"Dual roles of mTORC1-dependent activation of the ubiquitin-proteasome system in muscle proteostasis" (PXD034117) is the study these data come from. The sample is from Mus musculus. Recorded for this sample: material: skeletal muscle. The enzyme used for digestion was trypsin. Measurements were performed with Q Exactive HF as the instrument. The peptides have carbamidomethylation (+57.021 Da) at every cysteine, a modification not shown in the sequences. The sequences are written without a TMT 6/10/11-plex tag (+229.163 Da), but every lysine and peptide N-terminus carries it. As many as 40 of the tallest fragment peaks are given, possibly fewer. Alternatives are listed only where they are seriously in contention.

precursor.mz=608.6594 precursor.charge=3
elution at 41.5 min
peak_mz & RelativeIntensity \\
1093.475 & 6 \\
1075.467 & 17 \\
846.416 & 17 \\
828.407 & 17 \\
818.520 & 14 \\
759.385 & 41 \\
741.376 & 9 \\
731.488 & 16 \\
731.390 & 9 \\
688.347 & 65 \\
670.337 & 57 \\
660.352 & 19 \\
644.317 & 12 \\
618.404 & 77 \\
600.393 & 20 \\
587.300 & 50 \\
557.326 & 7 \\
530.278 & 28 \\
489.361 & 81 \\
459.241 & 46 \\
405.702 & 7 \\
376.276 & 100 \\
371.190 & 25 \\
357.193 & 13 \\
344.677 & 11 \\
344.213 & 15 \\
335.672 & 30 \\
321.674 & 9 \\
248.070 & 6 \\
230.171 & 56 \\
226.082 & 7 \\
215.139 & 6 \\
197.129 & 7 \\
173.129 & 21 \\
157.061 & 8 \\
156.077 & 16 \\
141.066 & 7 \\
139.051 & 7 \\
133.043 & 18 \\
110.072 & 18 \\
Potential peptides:
1. NDAGTASCSIELK [99%]
PTMs: only the fixed ones | Elemental formula: C70[13C]8H132N18[15N]2O27S | Monoisotopic mass: 1822.9501 Da | Intensity explained: 79% | Cleavages seen: 12 of 12 | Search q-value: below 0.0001 | From protein: Titin (Ttn, A2ASS6) | Observed mass: 1822.956 Da | Residues whose order the peaks leave open: none
Annotated peaks:
376.276	y1
489.361	y2
618.404	y3
731.488	y4
818.520	y5
344.213	b1
459.241	b2
530.278	b3
587.300	b4
688.347	b5
759.385	b6
846.416	b7
1093.475	b9
600.393	y3-H2O
670.337	b5-H2O
741.376	b6-H2O
828.407	b7-H2O
1075.467	b9-H2O
660.352	a5
731.390	a6
248.070	internal-SC
133.043	imm C(cam)
230.171	intact tag